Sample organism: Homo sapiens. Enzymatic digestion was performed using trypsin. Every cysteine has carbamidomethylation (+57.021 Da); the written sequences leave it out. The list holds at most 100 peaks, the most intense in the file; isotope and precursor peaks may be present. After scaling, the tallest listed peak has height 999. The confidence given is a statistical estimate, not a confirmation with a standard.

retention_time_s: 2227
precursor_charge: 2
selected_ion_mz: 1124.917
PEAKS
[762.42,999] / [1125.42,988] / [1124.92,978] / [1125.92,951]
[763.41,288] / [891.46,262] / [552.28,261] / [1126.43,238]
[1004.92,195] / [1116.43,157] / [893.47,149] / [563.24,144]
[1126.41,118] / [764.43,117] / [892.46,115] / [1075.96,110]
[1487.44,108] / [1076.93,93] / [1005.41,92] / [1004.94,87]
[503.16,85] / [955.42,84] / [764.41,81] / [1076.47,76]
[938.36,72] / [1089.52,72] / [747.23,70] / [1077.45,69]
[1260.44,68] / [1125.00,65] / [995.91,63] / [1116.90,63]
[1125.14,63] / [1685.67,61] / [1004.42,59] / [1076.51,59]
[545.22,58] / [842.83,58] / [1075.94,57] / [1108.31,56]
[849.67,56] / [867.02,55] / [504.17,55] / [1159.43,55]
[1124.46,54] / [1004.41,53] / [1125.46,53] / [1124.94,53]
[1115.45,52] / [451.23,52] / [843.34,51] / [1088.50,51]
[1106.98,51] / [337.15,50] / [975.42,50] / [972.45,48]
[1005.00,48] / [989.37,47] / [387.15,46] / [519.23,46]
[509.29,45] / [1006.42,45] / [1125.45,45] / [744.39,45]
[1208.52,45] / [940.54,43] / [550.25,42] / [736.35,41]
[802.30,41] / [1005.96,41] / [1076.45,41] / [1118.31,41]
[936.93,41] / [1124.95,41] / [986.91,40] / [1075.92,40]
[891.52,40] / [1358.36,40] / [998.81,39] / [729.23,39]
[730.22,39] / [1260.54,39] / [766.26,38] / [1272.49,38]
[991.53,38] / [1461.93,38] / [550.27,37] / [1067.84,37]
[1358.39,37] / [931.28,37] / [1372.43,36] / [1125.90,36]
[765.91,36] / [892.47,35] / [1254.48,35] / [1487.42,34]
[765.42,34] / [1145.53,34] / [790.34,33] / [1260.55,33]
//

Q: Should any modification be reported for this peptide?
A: Yes. Present: phosphorylation on S7.

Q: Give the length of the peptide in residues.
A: Its length is 18 residues.

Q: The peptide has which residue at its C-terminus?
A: Arginine, symbol R.

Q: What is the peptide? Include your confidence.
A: DEEEEDS[Phospho]DDDVEPITEFR (prob. 99%)

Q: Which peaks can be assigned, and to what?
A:
y6: 762.42
p^2: 1124.92
y7: 891.46
y4: 552.28
y7 M+1: 892.46
b4: 503.16
y15^2: 938.36
b6: 747.23
y3: 451.23
y9-17: 1088.50
y6-18: 744.39
p-98^2: 1075.92
b6-18: 729.23
b11: 1358.39
b8-98: 931.28
y7 M+1: 892.47
b12: 1487.42

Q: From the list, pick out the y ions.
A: y3, y4, y6, y7 and y15.

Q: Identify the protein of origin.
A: Methylosome subunit pICln (CLNS1A, P54105), residues 96 to 113.